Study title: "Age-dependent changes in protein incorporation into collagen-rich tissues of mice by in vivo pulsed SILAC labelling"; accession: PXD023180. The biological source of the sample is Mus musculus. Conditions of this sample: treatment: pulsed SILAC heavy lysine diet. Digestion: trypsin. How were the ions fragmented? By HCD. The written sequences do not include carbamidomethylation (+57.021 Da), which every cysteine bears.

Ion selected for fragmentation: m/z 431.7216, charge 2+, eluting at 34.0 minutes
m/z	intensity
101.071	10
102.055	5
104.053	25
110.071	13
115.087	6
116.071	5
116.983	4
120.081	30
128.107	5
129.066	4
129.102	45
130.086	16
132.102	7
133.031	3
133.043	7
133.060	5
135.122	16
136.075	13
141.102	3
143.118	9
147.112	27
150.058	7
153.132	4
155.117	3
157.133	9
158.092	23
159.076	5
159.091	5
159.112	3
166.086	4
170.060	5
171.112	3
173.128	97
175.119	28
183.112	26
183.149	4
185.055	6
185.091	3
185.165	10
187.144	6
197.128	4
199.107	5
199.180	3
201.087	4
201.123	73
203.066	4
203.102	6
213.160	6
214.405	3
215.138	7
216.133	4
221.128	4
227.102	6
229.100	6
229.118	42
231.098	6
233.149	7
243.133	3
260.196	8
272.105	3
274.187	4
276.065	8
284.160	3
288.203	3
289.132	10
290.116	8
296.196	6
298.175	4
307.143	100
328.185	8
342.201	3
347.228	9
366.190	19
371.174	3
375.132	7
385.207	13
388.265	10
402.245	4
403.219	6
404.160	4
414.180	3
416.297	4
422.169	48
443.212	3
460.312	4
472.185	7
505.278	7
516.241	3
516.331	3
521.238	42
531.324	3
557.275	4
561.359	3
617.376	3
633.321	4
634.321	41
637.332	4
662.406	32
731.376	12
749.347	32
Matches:
* LDIVDCK (0.99)
Modifications: only the fixed ones
Chemical formula: C36H63N9O13S
Calculated monoisotopic mass: 861.4266 Da
Error: +2.4 ppm
Backbone bonds with an ion: 6 of 6
Species: Mus musculus
Observed mass: 861.429 Da
Peptide ends: one end was not made by the enzyme
Assigned peaks:
129.102  y1-H2O
130.086  y1-NH3
133.043  immonium C(cam)
147.112  y1
201.123  a2
229.118  b2
289.132  y2-H2O
290.116  y2-NH3
307.143  y2
328.185  DIV internal
342.201  b3
375.132  VDC internal
404.160  y3-H2O
422.169  y3
443.212  DIVD internal
521.238  y4
634.321  y5
749.347  y6